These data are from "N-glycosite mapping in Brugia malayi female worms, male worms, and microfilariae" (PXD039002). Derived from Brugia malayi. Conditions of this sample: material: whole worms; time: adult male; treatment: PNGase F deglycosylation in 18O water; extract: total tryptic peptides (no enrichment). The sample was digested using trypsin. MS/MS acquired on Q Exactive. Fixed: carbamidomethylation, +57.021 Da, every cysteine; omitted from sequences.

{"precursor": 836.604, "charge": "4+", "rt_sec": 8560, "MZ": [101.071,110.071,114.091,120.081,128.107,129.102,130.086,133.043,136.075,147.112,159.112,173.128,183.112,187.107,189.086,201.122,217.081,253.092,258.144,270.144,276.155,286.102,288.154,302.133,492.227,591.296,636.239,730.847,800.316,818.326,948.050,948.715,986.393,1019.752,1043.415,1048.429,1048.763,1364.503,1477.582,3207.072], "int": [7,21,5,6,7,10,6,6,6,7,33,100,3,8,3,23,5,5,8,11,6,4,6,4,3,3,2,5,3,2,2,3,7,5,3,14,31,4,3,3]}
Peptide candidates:
1. SISVDTSVDHYM(+15.99)QCQVLSNCDHCVTDEK	90%
Elemental formula: C134H211N39O53S4; Theoretical neutral mass: 3342.3897 Da; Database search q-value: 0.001; Taxon: Brugia malayi; Residues whose order the peaks leave open: S1-I2, T6-L17, S18-C23, T25-D26
Interpreted peaks:
  101.071 imm(Q)
  110.071 imm(H)
  129.102 y1-18
  130.086 y1-17
  133.043 imm(C(cam))
  136.075 imm(Y)
  147.112 y1
  159.112 int. SV-28
  173.128 a2
  183.112 b2-18
  187.107 int. SV
  189.086 int. TS
  201.122 b2
  217.081 int. DT
  253.092 int. DH
  258.144 y2-18
  270.144 b3-18
  276.155 y2
  288.154 b3
  302.133 int. SVD
  492.227 y4
  591.296 y5
  948.050 y23^3
  986.393 y24^3
  1048.429 y26^3
  1048.763 y26^3+i
  1364.503 y11